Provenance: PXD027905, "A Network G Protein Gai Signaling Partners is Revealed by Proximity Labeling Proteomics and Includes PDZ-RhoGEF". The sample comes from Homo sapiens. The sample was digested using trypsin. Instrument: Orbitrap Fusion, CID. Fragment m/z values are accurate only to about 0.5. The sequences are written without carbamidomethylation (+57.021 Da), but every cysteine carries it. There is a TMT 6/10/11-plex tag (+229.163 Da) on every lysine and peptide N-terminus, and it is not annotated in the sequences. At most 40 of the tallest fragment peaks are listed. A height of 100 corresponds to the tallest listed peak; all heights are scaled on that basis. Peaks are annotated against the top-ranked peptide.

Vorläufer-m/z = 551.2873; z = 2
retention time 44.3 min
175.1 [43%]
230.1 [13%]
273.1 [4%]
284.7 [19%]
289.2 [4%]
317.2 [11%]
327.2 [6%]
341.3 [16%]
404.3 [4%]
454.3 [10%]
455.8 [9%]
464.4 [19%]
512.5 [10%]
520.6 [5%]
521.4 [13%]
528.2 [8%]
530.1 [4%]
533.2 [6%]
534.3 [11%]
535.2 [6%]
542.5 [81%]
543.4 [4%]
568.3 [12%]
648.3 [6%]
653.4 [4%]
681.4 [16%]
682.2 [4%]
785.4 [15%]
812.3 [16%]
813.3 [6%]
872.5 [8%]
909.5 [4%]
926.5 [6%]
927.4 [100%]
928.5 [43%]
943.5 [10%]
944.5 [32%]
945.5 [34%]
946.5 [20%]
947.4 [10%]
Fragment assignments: 175.1: y1; 534.3: y4; 648.3: y5; 785.4: y6; 317.2: b1; 454.3: b2; 568.3: b3; 681.4: b4; 341.3: b4++; 812.3: b5; 927.4: b6; 464.4: b6++; 273.1: y2-NH3; 909.5: b6-H2O; 289.2: a1; 653.4: a4; 542.5: prec-H2O++; 813.3: b5 M+1; 928.5: b6 M+1
Sequence: SHNLMDR
Conf.: secure
Could also be: none in contention
Mods: only the fixed ones
Formula: C42[13C]4H77N14[15N]O14S
Error: +0.1 ppm
Share of listed intensity explained: 65%
Cleavages seen: 6 of 6
Protein match: Zinc finger CCCH-type antiviral protein 1 (ZC3HAV1, Q7Z2W4)
Location: 190-196
Organism: Homo sapiens
Observed mass: 1100.560 Da
Order not shown by the fragments: none